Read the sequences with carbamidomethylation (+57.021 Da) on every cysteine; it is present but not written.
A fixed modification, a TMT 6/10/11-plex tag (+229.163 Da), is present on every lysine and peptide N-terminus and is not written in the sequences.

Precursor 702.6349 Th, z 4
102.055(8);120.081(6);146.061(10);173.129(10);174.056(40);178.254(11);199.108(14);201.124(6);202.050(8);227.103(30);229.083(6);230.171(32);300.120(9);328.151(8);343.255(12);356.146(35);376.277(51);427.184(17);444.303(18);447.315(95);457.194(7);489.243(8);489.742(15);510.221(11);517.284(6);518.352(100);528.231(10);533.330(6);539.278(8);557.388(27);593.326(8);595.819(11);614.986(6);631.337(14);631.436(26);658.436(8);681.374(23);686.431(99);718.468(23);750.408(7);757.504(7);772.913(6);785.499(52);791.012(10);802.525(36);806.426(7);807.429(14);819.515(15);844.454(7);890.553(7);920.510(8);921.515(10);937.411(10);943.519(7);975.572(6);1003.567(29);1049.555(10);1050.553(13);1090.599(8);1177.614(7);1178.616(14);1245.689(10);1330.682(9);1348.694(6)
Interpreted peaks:
y1: 376.28
y2: 447.32
y3: 518.35
y4: 631.44
y5: 718.47
y6: 819.52
y7: 890.55
y10: 1245.69
b1: 343.26
b2: 444.30
b3: 557.39
b4: 686.43
b5: 785.50
b6: 1003.57
b7: 1090.60
b10: 1348.69
b10-H2O: 1330.68
a4: 658.44
a5: 757.50
a6: 975.57
int. SI-CO: 173.13
int. TP: 199.11
int. SI: 201.12
int. PE: 227.10
int. TPE: 328.15
int. PEE: 356.15
int. PEEA: 427.18
int. TPEE: 457.19
int. PEEAT: 528.23
immonium E: 102.06
whole tag: 230.17
Rank 1: LTLEVW[+31.9898]SNGSITPEEATSLAAK - 0.90
Modified residues: dioxidation on W6; Chemical formula: C118[13C]8H205N27[15N]2O42; Precursor error: +3.5 ppm; Bonds covered: 16 of 21; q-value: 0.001; Protein: DNA-directed RNA polymerase subunit alpha (rpoA, B8G1Z4); Order not shown by the fragments: N8-S10, I11-T12, P13-E15

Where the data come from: Sample source (organism): Desulfitobacterium hafniense DCB-2. Sample details: strain: DCB-2; material: cells; extract: OFF-Gel peptide fraction; fraction: 01. Protease for the digest: trypsin. Data were collected with HCD fragmentation on Orbitrap Fusion Lumos.